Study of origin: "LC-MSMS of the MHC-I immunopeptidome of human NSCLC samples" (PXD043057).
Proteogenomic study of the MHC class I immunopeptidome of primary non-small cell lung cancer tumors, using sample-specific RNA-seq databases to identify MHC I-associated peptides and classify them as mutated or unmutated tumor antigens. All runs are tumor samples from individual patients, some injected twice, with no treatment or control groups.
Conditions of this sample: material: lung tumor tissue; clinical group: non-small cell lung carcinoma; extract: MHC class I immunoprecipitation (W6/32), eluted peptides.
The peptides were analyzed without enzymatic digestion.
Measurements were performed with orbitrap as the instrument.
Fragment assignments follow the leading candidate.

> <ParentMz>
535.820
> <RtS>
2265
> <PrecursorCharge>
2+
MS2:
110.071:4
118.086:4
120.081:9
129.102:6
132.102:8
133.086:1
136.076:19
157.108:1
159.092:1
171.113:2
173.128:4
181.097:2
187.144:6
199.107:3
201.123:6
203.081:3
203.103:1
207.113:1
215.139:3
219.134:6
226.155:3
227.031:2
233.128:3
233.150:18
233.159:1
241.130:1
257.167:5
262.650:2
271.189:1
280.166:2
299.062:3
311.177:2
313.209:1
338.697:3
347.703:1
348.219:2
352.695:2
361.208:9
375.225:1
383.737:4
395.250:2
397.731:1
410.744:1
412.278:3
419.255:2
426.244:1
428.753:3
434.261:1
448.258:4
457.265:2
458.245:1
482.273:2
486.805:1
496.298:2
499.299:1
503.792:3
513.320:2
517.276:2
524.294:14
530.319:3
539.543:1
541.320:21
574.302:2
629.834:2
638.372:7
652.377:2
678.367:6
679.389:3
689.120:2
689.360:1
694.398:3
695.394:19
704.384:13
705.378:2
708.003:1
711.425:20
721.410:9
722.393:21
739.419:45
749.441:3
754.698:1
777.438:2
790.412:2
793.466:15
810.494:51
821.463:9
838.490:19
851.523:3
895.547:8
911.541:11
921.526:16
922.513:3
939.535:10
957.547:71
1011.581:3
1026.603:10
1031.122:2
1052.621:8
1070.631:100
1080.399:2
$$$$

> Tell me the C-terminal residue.
Leucine or isoleucine, symbol L/I.

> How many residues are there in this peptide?
Peptide length = 9 residues.

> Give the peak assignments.
mz,ion
1070.631,p
810.494,a7
739.419,b6
541.320,b4
722.393,b6-NH3
711.425,a6
838.490,b7
233.150,y2
921.526,b8-H2O
524.294,b4-NH3
911.541,a8
939.535,b8
721.410,b6-H2O
361.208,b6-H2O++
821.463,b7-NH3
132.102,y1
638.372,b5
922.513,b8-NH3
215.139,y2-H2O
530.319,y5
412.278,b3
482.273,internal-RVEP
311.177,b5-NH3++
395.250,b3-NH3
262.650,b4-NH3++
313.209,b2
410.744,b7-H2O++

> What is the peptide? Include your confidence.
RRVEPTVTI
Confidence: high

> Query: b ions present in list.
b2, b3, b4, b5, b6, b7 and b8.